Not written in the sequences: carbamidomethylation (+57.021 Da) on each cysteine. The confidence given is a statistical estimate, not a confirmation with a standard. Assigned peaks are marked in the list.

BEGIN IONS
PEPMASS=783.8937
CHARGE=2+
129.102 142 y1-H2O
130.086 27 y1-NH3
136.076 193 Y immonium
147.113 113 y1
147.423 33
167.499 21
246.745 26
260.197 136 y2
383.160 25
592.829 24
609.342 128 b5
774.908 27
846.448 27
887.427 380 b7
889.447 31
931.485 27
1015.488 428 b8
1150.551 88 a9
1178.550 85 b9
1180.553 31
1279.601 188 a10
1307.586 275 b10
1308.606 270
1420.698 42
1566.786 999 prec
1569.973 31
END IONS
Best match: (-17.03)-QLRVEYDQYELK
Chance of being right: 99%
Other candidates: nothing close
Modifications: cyclisation to pyroglutamate on the N-terminus
Elemental formula: C71H107N17O23
Monoisotopic mass: 1565.7726 Da
Matched intensity: 84%
Bond coverage: 6 of 11
Protein: Ribosomal L1 domain-containing protein CG13096 (LOC113492171, A0A7E5VAL6)
Location: 190-201
Organism: Trichoplusia ni
Order taken from the database: Q1-E5, Y6-D7

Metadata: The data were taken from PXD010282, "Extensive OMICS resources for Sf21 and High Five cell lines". Organisms in this study: Spodoptera frugiperda and Trichoplusia ni. Experimental condition: strain: High Five; material: cells; extract: tryptic peptides, high pH reversed-phase prefractionated; method: MaxQuant Andromeda peak list, HCD FTMS. Digest: trypsin. Fragment peaks have been charge-reduced to 1+ wherever their charge could be determined.